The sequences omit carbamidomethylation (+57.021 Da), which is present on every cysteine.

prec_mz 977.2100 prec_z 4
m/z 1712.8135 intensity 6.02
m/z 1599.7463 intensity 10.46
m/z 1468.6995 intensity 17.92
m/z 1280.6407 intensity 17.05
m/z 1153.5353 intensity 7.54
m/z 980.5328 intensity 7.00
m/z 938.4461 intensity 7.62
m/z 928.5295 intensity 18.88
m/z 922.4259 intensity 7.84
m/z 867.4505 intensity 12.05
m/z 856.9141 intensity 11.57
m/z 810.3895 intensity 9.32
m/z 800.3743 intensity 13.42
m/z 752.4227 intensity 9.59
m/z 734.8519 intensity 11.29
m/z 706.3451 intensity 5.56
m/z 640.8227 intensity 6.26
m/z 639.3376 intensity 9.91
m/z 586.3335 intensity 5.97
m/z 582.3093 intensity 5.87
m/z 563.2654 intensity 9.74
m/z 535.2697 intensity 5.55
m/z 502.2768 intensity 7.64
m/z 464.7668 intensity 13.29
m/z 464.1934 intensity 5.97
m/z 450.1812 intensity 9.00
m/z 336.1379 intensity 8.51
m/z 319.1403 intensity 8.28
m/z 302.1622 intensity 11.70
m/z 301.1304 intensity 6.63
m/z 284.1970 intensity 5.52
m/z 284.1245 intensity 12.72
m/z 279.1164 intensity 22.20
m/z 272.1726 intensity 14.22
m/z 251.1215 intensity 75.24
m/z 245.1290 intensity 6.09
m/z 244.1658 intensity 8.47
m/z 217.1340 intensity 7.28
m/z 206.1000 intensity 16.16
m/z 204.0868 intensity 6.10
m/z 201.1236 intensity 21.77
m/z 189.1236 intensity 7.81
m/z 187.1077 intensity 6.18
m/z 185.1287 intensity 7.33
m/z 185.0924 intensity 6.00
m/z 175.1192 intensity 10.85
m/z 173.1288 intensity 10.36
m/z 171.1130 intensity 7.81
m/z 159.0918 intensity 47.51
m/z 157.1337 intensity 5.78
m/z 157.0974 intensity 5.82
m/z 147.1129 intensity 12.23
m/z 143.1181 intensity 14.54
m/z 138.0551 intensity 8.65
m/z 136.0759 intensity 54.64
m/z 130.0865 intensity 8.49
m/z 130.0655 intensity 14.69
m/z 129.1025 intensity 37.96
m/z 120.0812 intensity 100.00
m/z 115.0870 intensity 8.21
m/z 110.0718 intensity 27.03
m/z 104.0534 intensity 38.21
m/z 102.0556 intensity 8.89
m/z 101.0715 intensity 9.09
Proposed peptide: MFGNLQGLTMHVGDEVNWYLMGMGNEIDLHTVHF
Estimated confidence: 60%
Close rivals: other, 40%
Neutral mass: 3904.811 Da
Interpreted peaks: imm(Q) at 101.0715 | imm(E) at 102.0556 | imm(M) at 104.0534 | imm(H) at 110.0718 | imm(F) at 120.0812 | int(VG-CO) at 129.1025 | imm(Y) at 136.0759 | int(GL-CO) at 143.1181 | int(VG) at 157.0974 | imm(W) at 159.0918 | int(GL) at 171.1130 | int(TV-CO) at 173.1288 | int(TV) at 201.1236 | a2 at 251.1215 | b2 at 279.1164 | int(NW) at 301.1304 | int(FGN) at 319.1403 | b3 at 336.1379 | b4 at 450.1812 | int(NWY) at 464.1934 | a5 at 535.2697 | b5 at 563.2654 | b17^2+ at 922.4259 | b20^2+ at 1153.5353

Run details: The sample comes from Homo sapiens. Recorded for this sample: material: blood plasma; clinical group: obesity; extract: undepleted plasma digest. Fragmented using HCD.